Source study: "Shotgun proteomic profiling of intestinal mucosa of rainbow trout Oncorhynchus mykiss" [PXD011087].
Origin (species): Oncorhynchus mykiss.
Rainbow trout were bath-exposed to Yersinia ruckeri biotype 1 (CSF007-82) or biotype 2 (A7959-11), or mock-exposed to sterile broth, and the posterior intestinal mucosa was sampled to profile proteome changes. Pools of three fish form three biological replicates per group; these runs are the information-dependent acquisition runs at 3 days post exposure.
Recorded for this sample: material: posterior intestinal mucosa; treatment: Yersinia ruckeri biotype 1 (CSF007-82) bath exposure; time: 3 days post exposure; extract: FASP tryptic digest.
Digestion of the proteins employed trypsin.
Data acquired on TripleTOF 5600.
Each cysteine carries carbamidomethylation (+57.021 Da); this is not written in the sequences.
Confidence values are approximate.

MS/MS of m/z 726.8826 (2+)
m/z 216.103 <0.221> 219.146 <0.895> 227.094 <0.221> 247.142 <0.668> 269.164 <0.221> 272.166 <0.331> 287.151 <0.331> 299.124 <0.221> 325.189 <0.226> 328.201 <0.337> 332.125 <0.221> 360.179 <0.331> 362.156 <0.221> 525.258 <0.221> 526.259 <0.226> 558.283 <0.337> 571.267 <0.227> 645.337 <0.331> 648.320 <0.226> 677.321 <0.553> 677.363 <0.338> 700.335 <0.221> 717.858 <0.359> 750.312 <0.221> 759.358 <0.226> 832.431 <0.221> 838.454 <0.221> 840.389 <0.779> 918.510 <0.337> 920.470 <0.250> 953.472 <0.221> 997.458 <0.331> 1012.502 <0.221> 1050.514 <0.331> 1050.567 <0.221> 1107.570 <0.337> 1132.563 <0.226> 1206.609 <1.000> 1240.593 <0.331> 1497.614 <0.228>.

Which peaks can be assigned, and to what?
y6+ (677.321), y7+ +Y (840.389), y8+ +I (953.472), y9+ +P (1050.514), y11+ +VG (1206.609), b2+ +FV (247.142), b3-H2O+ (328.201), a2+ (219.146), prec-H2O++ (717.858)

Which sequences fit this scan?
- FVVGPIYDAICAK (99%)